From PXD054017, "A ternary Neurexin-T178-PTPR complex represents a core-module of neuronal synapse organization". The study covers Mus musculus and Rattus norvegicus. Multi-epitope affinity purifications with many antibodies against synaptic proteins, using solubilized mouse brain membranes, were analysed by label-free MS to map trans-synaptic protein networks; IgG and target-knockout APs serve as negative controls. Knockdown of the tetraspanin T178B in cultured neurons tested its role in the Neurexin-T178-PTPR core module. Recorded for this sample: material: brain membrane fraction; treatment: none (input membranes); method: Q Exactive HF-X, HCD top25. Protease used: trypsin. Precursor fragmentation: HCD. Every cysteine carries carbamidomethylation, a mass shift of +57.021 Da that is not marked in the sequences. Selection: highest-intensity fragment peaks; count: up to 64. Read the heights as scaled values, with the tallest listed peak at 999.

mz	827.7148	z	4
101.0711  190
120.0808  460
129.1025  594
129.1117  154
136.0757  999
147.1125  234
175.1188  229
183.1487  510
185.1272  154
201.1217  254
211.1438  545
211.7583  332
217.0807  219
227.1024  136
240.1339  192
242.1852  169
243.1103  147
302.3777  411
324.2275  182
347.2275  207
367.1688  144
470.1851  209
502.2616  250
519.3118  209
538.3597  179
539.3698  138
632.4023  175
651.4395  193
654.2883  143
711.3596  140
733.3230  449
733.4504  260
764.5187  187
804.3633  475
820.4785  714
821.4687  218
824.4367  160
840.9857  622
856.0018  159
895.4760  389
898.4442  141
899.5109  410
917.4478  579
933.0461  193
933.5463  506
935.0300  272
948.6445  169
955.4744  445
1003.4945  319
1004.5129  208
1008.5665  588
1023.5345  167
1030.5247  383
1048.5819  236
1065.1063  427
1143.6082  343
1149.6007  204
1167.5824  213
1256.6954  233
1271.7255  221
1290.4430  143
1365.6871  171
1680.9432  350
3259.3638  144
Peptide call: KLPEQDIAQGSYIALPLTLLLLLAGYNHDK
Probability: 99%
Modifications: none
Molecular formula: C153H247N37O44
Bond coverage: 15 of 29
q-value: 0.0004
Neutral mass: 3306.830 Da
Order not fixed by the main ion series: K1-L2, P3-D6, G10-S11, Y12-I13, A14-L15, P16-L19, G25-D29
Peak annotations: {"Q immonium": 101.0711, "y1-18": 129.1025, "Y immonium": 136.0757, "y1": 147.1125, "b2": 242.1852, "internal LPL": 324.2275, "y6^2+": 367.1688, "internal PEQD": 470.1851, "internal PLTLL": 538.3597, "internal PLTLLL": 651.4395, "b6": 711.3596, "y6": 733.3230, "y7": 804.3633, "b7": 824.4367, "y15^2+": 840.9857, "b8": 895.4760, "y8": 917.4478, "y17^2+": 933.0461, "b9": 1023.5345, "y9": 1030.5247, "y10": 1143.6082, "b11-18": 1149.6007, "b11": 1167.5824, "y11": 1256.6954, "y15": 1680.9432}